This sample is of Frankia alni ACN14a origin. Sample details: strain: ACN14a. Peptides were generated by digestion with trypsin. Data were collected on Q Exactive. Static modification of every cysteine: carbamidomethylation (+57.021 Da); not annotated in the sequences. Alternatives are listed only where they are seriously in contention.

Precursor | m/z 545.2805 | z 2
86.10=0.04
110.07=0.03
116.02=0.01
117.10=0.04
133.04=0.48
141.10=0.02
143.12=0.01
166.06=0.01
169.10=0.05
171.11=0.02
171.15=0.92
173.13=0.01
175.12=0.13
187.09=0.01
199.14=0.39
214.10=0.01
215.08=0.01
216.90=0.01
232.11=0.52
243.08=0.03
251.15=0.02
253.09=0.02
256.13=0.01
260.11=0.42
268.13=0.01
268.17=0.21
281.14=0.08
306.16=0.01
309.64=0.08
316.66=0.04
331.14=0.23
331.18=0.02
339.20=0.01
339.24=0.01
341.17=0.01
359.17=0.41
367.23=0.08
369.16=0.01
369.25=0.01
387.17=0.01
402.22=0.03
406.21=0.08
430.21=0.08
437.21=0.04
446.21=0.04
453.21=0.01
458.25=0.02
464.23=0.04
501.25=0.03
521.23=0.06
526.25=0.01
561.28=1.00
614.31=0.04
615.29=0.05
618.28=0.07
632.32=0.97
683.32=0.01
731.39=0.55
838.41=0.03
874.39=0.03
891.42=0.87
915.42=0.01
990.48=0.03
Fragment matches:
- y1 +R, 175.12
- y2 +M, 306.16
- y4 +GT, 464.23
- y5 +P, 561.28
- y5++, 281.14
- y6 +A, 632.32
- y6++, 316.66
- y7 +V, 731.39
- y8 +C, 891.42
- y8++, 446.21
- y9 +V, 990.48
- b2 +VV, 199.14
- b3 +C, 359.17
- b4 +V, 458.25
- y6-H2O, 614.31
- y6-NH3, 615.29
- y8-NH3, 874.39
- y8-H2O++, 437.21
- b3-H2O, 341.17
- a2, 171.15
- a3, 331.18
- int. AP-CO, 141.10
- int. VA-CO, 143.12
- int. AP, 169.10
- int. VA, 171.11
- int. VC-CO, 232.11
- int. PGT, 256.13
- int. VC, 260.11
- int. VAP, 268.17
- int. CVA, 331.14
- int. PGTM, 387.17
- int. VCVA, 430.21
- imm. C(cam), 133.04
Peptide call: VVCVAPGTMR (0.99)
Monoisotopic mass: 1088.5471 Da
Matched intensity: 90%
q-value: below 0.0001
Neutral mass: 1088.546 Da
Further peaks fit a co-eluting peptide: TVHDFTVDTPDGSSR, 3+, precursor 545.25. Ions: y4 406.21, b4 453.21, y5 521.23, y6 618.28, b8 915.42